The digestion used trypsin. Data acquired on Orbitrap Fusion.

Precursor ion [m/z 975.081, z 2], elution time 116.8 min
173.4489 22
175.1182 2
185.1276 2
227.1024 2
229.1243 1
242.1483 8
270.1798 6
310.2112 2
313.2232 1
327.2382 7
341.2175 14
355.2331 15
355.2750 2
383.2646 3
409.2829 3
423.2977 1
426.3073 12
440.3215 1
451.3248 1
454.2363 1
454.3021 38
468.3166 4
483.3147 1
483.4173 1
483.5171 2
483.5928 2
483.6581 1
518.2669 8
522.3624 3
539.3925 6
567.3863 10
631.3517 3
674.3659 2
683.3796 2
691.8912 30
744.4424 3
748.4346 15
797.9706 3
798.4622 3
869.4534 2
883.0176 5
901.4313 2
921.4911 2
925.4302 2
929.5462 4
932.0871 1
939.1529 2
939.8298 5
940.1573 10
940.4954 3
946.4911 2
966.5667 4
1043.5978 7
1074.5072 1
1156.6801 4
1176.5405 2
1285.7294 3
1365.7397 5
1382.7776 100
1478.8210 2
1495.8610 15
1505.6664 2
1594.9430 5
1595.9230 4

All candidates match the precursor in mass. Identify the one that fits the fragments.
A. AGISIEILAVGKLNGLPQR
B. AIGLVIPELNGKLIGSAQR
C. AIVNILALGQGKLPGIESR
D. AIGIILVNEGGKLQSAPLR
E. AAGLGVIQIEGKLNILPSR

B, i.e. AIGLVIPELNGKLIGSAQR. Matches (b and y ions) = 2 for A, 20 for B, 3 for C, 8 for D and 1 for E.

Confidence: confident, 99%
Ions assigned:
175.1182: y1
185.1276: b2
227.1024: int PE
242.1483: b3
270.1798: int GLV
310.2112: int VIP
327.2382: a4
355.2331: b4
383.2646: int IGLV
423.2977: int LVIP
426.3073: a5
454.3021: b5
518.2669: y5
539.3925: a6
567.3863: b6
631.3517: y6
683.3796: y13-NH3^2
691.8912: y13^2
744.4424: y7
748.4346: y14^2
797.9706: y15^2
883.0176: y17^2
929.5462: y9
966.5667: precursor-NH3^2
1043.5978: y10
1156.6801: y11
1285.7294: y12
1365.7397: y13-NH3
1382.7776: y13
1478.8210: y14-NH3
1495.8610: y14
1594.9430: y15